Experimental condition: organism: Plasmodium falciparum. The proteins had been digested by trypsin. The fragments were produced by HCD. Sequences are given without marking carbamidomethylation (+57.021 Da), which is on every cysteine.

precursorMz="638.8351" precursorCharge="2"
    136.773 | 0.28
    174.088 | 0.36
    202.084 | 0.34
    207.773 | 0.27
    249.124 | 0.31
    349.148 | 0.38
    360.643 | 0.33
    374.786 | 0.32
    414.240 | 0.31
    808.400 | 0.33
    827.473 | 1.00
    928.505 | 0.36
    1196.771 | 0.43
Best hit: NSFTPNNLNKK, 90%
PTMs: none
Elemental formula: C55H89N17O18
Calculated mass: 1275.6571 Da
Mass error: -1.2 ppm
Backbone bonds with an ion: 3 of 10
Precursor neutral mass: 1275.656 Da
Ion assignments:
    136.773 | 0.28 ?
    174.088 | 0.36 a2
    202.084 | 0.34 b2
    207.773 | 0.27 ?
    249.124 | 0.31 int(FT)
    349.148 | 0.38 b3
    360.643 | 0.33 ?
    374.786 | 0.32 ?
    414.240 | 0.31 y7(2+)
    808.400 | 0.33 ?
    827.473 | 1.00 y7
    928.505 | 0.36 y8
    1196.771 | 0.43 ?